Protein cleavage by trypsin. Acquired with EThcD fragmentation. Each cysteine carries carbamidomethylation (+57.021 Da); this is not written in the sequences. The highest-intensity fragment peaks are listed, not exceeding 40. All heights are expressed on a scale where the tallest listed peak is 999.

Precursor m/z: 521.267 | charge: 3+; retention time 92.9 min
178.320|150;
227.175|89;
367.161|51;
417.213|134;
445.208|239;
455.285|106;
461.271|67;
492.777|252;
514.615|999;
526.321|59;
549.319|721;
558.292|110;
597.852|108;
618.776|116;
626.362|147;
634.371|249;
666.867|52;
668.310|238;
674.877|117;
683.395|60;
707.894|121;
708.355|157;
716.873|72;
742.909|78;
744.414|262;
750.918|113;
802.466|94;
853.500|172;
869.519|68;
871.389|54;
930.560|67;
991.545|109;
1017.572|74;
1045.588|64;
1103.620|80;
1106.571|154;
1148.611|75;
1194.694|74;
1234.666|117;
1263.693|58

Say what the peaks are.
{"618.776": "y10++", "668.310": "y11++", "871.389": "z7", "227.175": "b2", "708.355": "b12++", "1017.572": "c9", "1148.611": "c10", "716.873": "c12++"}

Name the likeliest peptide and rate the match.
{"LIVPDHVPEMHFQ": "almost certain"}

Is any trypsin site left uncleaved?
Zero missed sites.